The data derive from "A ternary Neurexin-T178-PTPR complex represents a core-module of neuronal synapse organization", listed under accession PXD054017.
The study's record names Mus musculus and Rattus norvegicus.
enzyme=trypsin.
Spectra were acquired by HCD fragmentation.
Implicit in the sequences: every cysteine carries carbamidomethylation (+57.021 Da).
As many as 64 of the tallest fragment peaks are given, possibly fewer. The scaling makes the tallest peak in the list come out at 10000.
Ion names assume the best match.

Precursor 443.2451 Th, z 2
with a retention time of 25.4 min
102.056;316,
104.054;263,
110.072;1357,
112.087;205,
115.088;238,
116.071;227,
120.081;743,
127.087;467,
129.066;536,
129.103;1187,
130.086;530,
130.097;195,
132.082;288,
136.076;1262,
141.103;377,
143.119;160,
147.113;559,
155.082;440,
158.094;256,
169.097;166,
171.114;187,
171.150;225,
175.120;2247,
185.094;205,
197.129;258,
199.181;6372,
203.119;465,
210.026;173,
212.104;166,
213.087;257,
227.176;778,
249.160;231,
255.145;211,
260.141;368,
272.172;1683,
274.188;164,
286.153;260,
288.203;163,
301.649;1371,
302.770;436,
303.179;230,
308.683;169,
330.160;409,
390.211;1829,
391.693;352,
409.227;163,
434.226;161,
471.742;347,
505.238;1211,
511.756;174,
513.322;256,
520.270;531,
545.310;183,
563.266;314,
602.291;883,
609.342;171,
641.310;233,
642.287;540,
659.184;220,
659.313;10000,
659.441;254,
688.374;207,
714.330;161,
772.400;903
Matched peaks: 175.120 -> y1 +R, 303.179 -> y2 +Q, 390.211 -> y3 +S, 505.238 -> y4 +D, 602.291 -> y5 +P, 301.649 -> y5²⁺, 659.313 -> y6 +G, 330.160 -> y6²⁺, 772.400 -> y7 +I, 227.176 -> b2 +LI, 158.094 -> y1-NH3, 286.153 -> y2-NH3, 642.287 -> y6-NH3, 199.181 -> a2, 127.087 -> internal GP-CO, 143.119 -> internal IG-CO, 155.082 -> internal GP, 171.114 -> internal IG, 185.094 -> internal PD-CO, 213.087 -> internal PD, 112.087 -> imm. R-NH3
Best candidate: LIGPDSQR [0.99]
Elemental formula: C37H64N12O13
Mass error: +4.6 ppm
Share of listed intensity explained: 64%
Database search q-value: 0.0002
Neutral mass: 884.476 Da